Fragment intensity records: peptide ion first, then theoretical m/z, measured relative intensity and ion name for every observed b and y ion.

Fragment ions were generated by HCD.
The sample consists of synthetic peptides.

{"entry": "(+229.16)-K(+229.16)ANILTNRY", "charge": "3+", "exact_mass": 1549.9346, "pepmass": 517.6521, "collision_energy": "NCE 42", "mzs": [182.081, 294.218, 329.736, 338.182, 386.758, 443.300, 452.225, 499.842, 550.366, 553.273, 607.387, 666.357, 772.508, 779.441, 885.592, 893.484, 964.521], "intensities": [5, 17, 15, 3, 100, 70, 6, 45, 12, 14, 20, 18, 6, 8, 3, 8, 15], "assignment": ["y1", "b1++", "b2++", "y2", "b3++", "b4++", "y3", "b5++", "b6++", "y4", "b7++", "y5", "b3", "y6", "b4", "y7", "y8"]}

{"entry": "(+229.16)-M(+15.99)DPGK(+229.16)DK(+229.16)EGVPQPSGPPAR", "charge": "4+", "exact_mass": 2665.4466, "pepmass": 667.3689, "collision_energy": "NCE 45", "mzs": [175.119, 220.634, 246.156, 341.188, 343.209, 377.206, 405.217, 440.262, 492.233, 497.283, 554.643, 555.304, 559.799, 584.315, 587.666, 662.703, 681.368, 693.397, 725.748, 738.428, 774.938, 775.422, 809.426, 831.460, 832.452, 906.479, 929.521, 1005.548, 1062.569, 1191.612], "intensities": [41, 2, 3, 5, 10, 2, 1, 21, 9, 26, 2, 2, 1, 32, 2, 2, 100, 4, 6, 1, 8, 7, 8, 2, 2, 56, 2, 2, 10, 3], "assignment": ["y1", "y4++", "y2", "y7++", "y3", "b1", "y8++", "y4", "b2", "y5", "b9+++", "y14+++", "b6++", "y6", "b10+++", "b12+++", "y7", "y16+++", "y17+++", "b7++", "y13++", "b16+++", "y8", "b9++", "y14++", "y9", "b11++", "y10", "y11", "y12"]}

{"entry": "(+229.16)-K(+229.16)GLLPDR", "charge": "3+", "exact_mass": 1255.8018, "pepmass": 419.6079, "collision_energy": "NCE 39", "mzs": [175.119, 290.146, 294.218, 322.728, 379.270, 387.199, 435.812, 484.339, 500.283, 541.852, 613.367, 644.450, 670.388, 757.534], "intensities": [100, 2, 4, 11, 48, 13, 26, 1, 4, 17, 1, 1, 5, 2], "assignment": ["y1", "y2", "b1++", "b2++", "b3++", "y3", "b4++", "b5++", "y4", "b6++", "y5", "b2", "y6", "b3"]}

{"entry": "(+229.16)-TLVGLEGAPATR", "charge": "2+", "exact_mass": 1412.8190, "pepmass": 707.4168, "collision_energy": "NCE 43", "mzs": [175.119, 276.167, 331.218, 347.204, 444.257, 444.302, 515.294, 543.370, 572.315, 600.392, 701.358, 713.476, 814.442, 842.518, 871.463, 899.540, 970.532, 1067.630, 1083.616], "intensities": [68, 10, 100, 3, 16, 65, 7, 35, 52, 55, 8, 21, 4, 14, 24, 23, 22, 1, 11], "assignment": ["y1", "y2", "b1", "y3", "y4", "b2", "y5", "b3", "y6", "b4", "y7", "b5", "y8", "b6", "y9", "b7", "y10", "b9", "y11"]}

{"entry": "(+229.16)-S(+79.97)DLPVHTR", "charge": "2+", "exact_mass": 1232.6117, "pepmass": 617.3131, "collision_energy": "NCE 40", "mzs": [175.119, 276.167, 397.169, 413.226, 512.195, 512.294, 609.347, 625.280, 722.431, 821.401, 837.458], "intensities": [100, 9, 6, 15, 14, 6, 34, 11, 56, 8, 8], "assignment": ["y1", "y2", "b1", "y3", "b2", "y4", "y5", "b3", "y6", "b5", "y7"]}

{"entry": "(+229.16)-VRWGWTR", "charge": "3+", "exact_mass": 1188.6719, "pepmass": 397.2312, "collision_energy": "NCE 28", "mzs": [175.119, 231.627, 243.174, 260.137, 276.167, 329.239, 336.213, 353.177, 364.724, 431.228, 457.764, 462.246, 485.340, 508.287, 519.267, 705.347, 728.440], "intensities": [55, 2, 42, 4, 44, 24, 2, 4, 12, 10, 25, 45, 4, 36, 100, 41, 2], "assignment": ["y1", "y3++", "b2++", "y4++", "y2", "b1", "b3++", "y5++", "b4++", "y6++", "b5++", "y3", "b2", "b6++", "y4", "y5", "b4"]}

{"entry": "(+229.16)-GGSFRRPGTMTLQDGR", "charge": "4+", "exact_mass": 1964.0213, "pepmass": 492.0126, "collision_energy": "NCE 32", "mzs": [175.119, 232.140, 347.167, 459.913, 475.226, 497.608, 540.294, 578.314, 578.637, 588.310, 597.644, 689.358], "intensities": [4, 62, 8, 8, 15, 8, 12, 4, 100, 12, 8, 8], "assignment": ["y1", "y2", "y3", "b11+++", "y4", "b12+++", "b13+++", "b4", "b14+++", "y5", "b15+++", "y6"]}

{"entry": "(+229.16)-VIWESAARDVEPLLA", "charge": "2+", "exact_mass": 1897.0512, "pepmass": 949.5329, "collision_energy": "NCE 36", "mzs": [203.139, 316.223, 329.239, 413.276, 442.323, 571.830, 628.402, 629.343, 678.877, 743.399, 757.445, 791.925, 844.477, 848.467, 905.009, 912.515, 915.514, 983.552, 986.551, 1054.589, 1141.621, 1257.679, 1270.664, 1356.747, 1456.743, 1485.790, 1569.827], "intensities": [10, 1, 100, 12, 47, 5, 12, 29, 7, 41, 15, 23, 6, 29, 14, 2, 7, 3, 5, 3, 12, 3, 8, 1, 15, 6, 13], "assignment": ["y2", "y3", "b1", "y4", "b2", "b8++", "b3", "b9++", "b10++", "b11++", "b4", "b12++", "b5", "b13++", "b14++", "y8", "b6", "y9", "b7", "y10", "y11", "b9", "y12", "b10", "y13", "b11", "y14"]}

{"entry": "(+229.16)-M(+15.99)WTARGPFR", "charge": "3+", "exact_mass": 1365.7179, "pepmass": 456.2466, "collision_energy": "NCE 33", "mzs": [175.119, 210.124, 238.634, 316.685, 322.187, 352.204, 377.206, 402.727, 419.240, 474.750, 476.262, 495.767, 563.285, 596.810, 664.333], "intensities": [89, 8, 8, 4, 15, 79, 15, 6, 27, 18, 100, 32, 9, 18, 6], "assignment": ["y1", "y3++", "y4++", "y5++", "y2", "y6++", "b1", "y7++", "y3", "b6++", "y4", "y8++", "b2", "b8++", "b3"]}

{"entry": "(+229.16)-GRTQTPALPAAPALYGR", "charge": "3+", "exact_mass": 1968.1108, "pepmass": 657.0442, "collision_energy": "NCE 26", "mzs": [175.119, 338.692, 374.211, 387.227, 435.753, 458.256, 471.272, 508.288, 527.814, 576.340, 579.325, 611.859, 647.377, 676.378, 731.422, 747.415, 787.964, 818.452, 915.505, 941.537, 1028.589, 1054.621, 1196.679, 1293.748], "intensities": [13, 9, 4, 9, 4, 22, 52, 4, 61, 13, 9, 26, 35, 61, 13, 22, 4, 22, 100, 17, 9, 26, 9, 4], "assignment": ["y1", "y6++", "y7++", "b5++", "b6++", "y9++", "b7++", "y4", "b8++", "b9++", "y5", "b10++", "b11++", "y6", "b13++", "y7", "b14++", "y8", "y9", "b7", "y10", "b8", "y12", "b11"]}